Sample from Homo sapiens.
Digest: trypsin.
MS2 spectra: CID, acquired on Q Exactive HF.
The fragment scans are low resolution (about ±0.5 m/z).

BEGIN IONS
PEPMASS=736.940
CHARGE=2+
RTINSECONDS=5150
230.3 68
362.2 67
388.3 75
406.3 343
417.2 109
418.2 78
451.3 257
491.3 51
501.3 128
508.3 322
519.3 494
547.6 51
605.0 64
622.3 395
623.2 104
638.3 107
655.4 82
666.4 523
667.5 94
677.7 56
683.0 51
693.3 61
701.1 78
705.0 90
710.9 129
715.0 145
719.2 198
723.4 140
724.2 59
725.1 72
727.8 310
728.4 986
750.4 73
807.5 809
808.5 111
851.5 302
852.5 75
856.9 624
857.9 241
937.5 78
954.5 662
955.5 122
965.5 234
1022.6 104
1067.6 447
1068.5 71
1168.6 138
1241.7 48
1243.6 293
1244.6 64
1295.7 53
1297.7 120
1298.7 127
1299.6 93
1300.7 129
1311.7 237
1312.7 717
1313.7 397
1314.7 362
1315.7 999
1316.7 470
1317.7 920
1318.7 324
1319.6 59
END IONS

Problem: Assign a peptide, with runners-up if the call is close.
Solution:
* (tmtpro)-TLFGQNGK(tmtpro): 99%

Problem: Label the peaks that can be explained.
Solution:
807.5,y5
954.5,y6
666.4,b3
519.3,b2
1067.6,y7
622.3,y3
406.3,b1
508.3,y2
727.8,precursor-H2O^2
851.5,b5
451.3,y1
965.5,b6
723.4,b4
501.3,b2-H2O
955.5,y6 13C
808.5,y5 13C
638.3,a3
623.2,y3 13C
1022.6,b7
667.5,b3 13C
852.5,b5 13C
750.4,y4
1068.5,y7 13C

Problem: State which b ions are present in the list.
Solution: b1, b2, b3, b4, b5, b6 and b7.

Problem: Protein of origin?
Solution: Nuclear pore complex protein Nup88 (NUP88, Q99567), residues 252 to 259.

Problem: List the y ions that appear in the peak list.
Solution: y1, y2, y3, y4, y5, y6 and y7.